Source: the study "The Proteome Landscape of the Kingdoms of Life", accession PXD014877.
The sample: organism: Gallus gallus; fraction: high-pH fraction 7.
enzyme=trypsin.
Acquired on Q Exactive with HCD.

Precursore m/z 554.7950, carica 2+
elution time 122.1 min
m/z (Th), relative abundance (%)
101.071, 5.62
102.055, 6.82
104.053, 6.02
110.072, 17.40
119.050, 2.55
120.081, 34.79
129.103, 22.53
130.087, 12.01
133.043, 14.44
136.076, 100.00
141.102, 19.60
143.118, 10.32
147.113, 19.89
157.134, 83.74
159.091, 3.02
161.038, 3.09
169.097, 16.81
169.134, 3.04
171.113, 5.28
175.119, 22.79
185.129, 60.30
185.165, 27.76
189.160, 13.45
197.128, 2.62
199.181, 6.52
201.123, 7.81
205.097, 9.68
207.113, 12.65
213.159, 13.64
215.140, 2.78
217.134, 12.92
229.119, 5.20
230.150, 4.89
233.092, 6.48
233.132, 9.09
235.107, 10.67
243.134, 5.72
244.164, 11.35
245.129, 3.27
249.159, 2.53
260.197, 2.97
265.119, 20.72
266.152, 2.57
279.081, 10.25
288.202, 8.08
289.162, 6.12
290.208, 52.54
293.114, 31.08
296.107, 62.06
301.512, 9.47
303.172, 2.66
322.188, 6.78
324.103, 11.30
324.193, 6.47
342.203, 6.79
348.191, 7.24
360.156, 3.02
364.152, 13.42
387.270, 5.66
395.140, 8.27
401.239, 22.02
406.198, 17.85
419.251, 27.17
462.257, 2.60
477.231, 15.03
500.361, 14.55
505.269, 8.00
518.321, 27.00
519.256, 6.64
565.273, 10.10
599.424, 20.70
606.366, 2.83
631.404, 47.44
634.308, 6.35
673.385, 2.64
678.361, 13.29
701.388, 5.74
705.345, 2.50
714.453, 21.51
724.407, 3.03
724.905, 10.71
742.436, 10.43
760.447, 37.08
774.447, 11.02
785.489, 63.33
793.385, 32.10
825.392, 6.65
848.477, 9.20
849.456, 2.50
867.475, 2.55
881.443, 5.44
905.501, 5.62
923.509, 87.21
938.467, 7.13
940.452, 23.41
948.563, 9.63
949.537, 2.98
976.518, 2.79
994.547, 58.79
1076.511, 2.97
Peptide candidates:
1) C(cam)YADVLVLR (fair, 70%)
2) C(cam)YADVIVLR (speculative, 30%)
I/L variants: identical fragment masses.
Annotated peaks for the first candidate: {"133.043": "a1", "136.076": "immonium Y", "175.119": "y1", "288.202": "y2", "296.107": "a2", "324.103": "b2", "387.270": "y3", "395.140": "b3", "500.361": "y4", "599.424": "y5", "714.453": "y6", "785.489": "y7", "948.563": "y8"}